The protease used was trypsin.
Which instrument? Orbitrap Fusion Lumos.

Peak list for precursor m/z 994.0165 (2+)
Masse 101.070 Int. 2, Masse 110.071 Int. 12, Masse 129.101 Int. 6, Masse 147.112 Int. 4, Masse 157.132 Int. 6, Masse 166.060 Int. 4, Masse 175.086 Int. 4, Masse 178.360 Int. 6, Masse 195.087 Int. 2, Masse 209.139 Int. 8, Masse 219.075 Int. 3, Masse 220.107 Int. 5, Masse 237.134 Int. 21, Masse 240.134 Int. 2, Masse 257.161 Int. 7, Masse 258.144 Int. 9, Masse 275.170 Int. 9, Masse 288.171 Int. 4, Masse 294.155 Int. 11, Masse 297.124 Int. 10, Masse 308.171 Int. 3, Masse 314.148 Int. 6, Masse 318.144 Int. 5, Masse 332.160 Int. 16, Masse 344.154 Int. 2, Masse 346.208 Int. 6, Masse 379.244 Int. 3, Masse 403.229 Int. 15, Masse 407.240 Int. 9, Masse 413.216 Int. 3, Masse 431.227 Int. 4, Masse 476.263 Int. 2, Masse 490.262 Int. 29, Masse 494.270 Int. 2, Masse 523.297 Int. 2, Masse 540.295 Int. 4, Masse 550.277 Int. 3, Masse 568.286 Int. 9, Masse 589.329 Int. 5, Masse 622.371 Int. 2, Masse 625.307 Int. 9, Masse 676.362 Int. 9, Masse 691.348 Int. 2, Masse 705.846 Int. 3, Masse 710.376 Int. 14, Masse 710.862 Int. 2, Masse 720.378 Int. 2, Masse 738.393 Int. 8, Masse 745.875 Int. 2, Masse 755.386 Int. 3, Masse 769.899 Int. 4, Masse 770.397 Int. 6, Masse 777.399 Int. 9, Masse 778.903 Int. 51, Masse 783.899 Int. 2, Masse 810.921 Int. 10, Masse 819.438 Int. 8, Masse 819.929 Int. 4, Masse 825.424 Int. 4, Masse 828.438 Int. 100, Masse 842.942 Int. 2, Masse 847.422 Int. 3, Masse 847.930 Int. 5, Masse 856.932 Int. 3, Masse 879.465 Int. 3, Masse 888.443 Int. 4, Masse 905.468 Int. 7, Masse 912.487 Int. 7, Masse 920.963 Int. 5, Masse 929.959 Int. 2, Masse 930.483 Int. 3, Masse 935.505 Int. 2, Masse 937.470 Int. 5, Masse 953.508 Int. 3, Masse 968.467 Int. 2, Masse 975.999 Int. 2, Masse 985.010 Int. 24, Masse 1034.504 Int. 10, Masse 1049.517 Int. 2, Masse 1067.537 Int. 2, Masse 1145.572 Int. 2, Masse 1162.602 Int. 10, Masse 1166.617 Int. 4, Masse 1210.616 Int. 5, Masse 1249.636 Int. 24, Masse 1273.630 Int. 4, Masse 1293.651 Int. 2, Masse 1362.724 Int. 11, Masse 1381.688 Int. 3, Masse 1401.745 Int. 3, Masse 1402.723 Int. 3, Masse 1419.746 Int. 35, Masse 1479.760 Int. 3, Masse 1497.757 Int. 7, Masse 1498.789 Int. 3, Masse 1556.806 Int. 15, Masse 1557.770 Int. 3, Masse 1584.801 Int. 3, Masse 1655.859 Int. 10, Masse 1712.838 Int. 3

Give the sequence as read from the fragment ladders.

A neutral mass of 1986.018 Da follows from the precursor at m/z 994.0165 with charge 2+.

Stepping through the y ions from the C-terminus, beginning from water plus a proton (19.018):
y1 147.112: +128.094 = K
y2 275.170: +128.058 = Q
y3 346.208: +71.038 = A
y4 403.229: +57.021 = G
y5 490.262: +87.033 = S
y6 589.329: +99.067 = V
y7 676.362: +87.033 = S
y8 777.399: +101.037 = T
y9 905.468: +128.069 = Q
y10 1034.504: +129.036 = E
y11 1162.602: +128.098 = K
y12 1249.636: +87.034 = S
y13 1362.724: +113.088 = L/I
y14 1419.746: +57.022 = G
y15 1556.806: +137.060 = H
y16 1655.859: +99.053 = V
Gap from the last y ion to MH+: 331.17 = a stretch of undetermined residues

b ions: N-terminus first, starting mass one proton (1.007):
b(n) 332.160: +331.153 = a stretch of undetermined residues
b(n) 431.227: +99.067 = V
b(n) 568.286: +137.059 = H
b(n) 625.307: +57.021 = G
b(n) 738.393: +113.086 = L/I
b(n) 825.424: +87.031 = S
b(n) 953.508: +128.084 = K
b(n) 1210.616: +257.108 = a gap that may be A + W, or E + Q (this step gives no order)
b(n) 1497.757: +287.141 = a gap that may be M + R, or T + W (this step gives no order)
b(n) 1584.801: +87.044 = S

These steps get as far as [331.153 Da]VHGLSKEQTSVSGAQK, leaving the gaps open. Mass does not tell L from I, so L stands for either.

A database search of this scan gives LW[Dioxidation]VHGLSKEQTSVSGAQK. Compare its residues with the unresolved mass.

331.153 = LW[Dioxidation] (calculated 331.153)
Peptide mass: 1986.017 Da (calculated).

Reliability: fairly high, 90%
Peak assignments: 101.070 -> imm. Q | 110.071 -> imm. H | 129.101 -> y1-18 | 147.112 -> y1 | 195.087 -> int(HG) | 209.139 -> int(VH-28) | 237.134 -> int(VH) | 257.161 -> y2-18 | 258.144 -> y2-17 | 275.170 -> y2 | 294.155 -> int(VHG) | 308.171 -> int(HGL) | 314.148 -> b2-18 | 318.144 -> int(W[Dioxidation]V) | 332.160 -> b2 | 344.154 -> int(SGAQ) | 346.208 -> y3 | 403.229 -> y4 | 407.240 -> int(VHGL) | 413.216 -> b3-18 | 431.227 -> b3 | 490.262 -> y5 | 540.295 -> a4 | 550.277 -> b4-18 | 568.286 -> b4 | 589.329 -> y6 | 625.307 -> b5 | 676.362 -> y7 | 710.376 -> y14^2+ | 720.378 -> b6-18 | 738.393 -> b6 | 769.899 -> y15-18^2+ | 770.397 -> y15-17^2+ | 777.399 -> y8 | 778.903 -> y15^2+ | 783.899 -> b14-18^2+ | 819.438 -> y16-18^2+ | 819.929 -> y16-17^2+ | 825.424 -> b7 | 828.438 -> y16^2+ | 847.930 -> b16-18^2+ | 856.932 -> b16^2+ | 888.443 -> y9-17 | 905.468 -> y9 | 920.963 -> b17^2+ | 935.505 -> b8-18 | 937.470 -> y17^2+ | 953.508 -> b8 | 985.010 -> prec-18^2+ | 1034.504 -> y10 | 1145.572 -> y11-17 | 1162.602 -> y11 | 1210.616 -> b10 | 1249.636 -> y12 | 1293.651 -> b11-18 | 1362.724 -> y13 | 1401.745 -> y14-18 | 1402.723 -> y14-17 | 1419.746 -> y14 | 1479.760 -> b13-18 | 1497.757 -> b13 | 1556.806 -> y15 | 1584.801 -> b14 | 1655.859 -> y16 | 1712.838 -> b16